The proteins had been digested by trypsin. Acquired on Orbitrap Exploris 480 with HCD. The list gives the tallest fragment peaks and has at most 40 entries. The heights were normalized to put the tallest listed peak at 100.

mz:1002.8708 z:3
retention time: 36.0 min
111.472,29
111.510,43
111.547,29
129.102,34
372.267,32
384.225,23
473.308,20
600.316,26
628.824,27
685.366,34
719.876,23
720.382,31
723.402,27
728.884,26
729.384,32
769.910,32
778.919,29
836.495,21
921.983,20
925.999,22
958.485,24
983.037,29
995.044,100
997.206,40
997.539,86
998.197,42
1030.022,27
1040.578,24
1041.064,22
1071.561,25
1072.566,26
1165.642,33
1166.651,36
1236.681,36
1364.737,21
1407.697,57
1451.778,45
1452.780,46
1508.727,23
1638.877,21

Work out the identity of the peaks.
372.267: y_3 +PKK
473.308: y_4 +T
723.402: y_6 +SY
836.495: y_7 +L
1165.642: y_10 +TDI
1236.681: y_11 +A
1364.737: y_12 +Q
1451.778: y_13 +S
958.485: b_8
1071.561: b_9 +I
600.316: b_10^2 +Q
628.824: b_11^2 +G
685.366: b_12^2 +L
728.884: b_13^2 +S
129.102: y_1-H2O
719.876: b_13-H2O^2
769.910: b_14-NH3^2
997.206: precursor-NH3^3
720.382: b_13-H2O^2 isotope
729.384: b_13^2 isotope
997.539: precursor-NH3^3 isotope
1072.566: b_9 isotope
1166.651: y_10 isotope
1452.780: y_13 isotope

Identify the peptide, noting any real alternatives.
KMRDVAQEIQGLSVSQATDILSYTPKK
Confidence in the match: near certain

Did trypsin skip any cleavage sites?
Missed sites: 3, after K1, R3 and K26.

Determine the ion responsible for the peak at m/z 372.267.
The ion y_3 accounts for m/z 372.267: the last 3 residues (PKK), charge 1+.